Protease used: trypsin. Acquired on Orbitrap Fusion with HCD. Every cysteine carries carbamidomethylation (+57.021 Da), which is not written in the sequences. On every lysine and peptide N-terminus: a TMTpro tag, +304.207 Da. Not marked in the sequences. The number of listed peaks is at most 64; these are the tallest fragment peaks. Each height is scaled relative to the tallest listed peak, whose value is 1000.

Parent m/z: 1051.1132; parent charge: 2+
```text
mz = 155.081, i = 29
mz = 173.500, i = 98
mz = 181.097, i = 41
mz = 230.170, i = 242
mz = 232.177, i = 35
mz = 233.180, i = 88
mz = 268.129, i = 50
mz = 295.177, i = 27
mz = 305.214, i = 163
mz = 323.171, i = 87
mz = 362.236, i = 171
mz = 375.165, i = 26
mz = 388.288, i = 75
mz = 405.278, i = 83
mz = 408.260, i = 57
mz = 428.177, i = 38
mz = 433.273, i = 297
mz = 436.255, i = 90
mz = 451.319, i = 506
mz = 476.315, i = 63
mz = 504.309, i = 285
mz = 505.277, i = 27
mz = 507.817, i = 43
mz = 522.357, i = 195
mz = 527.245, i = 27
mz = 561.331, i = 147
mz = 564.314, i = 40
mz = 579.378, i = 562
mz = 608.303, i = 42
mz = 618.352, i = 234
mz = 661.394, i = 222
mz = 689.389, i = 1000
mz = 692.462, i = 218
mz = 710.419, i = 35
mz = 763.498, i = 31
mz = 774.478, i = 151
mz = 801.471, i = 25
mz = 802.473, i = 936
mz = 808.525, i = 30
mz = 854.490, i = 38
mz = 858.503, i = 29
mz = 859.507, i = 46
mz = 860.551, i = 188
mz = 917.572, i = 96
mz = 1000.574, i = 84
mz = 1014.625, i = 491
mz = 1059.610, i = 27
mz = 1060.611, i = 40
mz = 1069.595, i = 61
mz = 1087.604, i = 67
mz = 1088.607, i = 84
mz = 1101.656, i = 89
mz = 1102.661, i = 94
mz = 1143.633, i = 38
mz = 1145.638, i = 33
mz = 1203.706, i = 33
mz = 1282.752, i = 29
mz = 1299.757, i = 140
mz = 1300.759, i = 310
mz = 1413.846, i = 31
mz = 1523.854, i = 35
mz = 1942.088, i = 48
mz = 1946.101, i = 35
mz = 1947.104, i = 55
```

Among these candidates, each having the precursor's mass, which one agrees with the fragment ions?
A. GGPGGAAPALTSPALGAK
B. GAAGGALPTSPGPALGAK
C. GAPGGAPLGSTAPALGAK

(B)

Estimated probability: 99%
Assigned peaks: 155.081 internal PG, 305.214 intact tag, 323.171 internal PGPA, 362.236 b1, 405.278 a2, 433.273 b2, 436.255 internal PGPAL, 451.319 y1, 476.315 a3, 504.309 b3, 522.357 y2, 561.331 b4, 579.378 y3, 618.352 b5, 661.394 a6, 689.389 b6, 692.462 y4, 763.498 y5, 774.478 a7, 802.473 b7, 860.551 y6, 917.572 y7, 1000.574 b9, 1014.625 y8, 1059.610 a10, 1069.595 b10-H2O, 1087.604 b10, 1088.607 b10 13C, 1101.656 y9, 1102.661 y9 13C, 1299.757 y11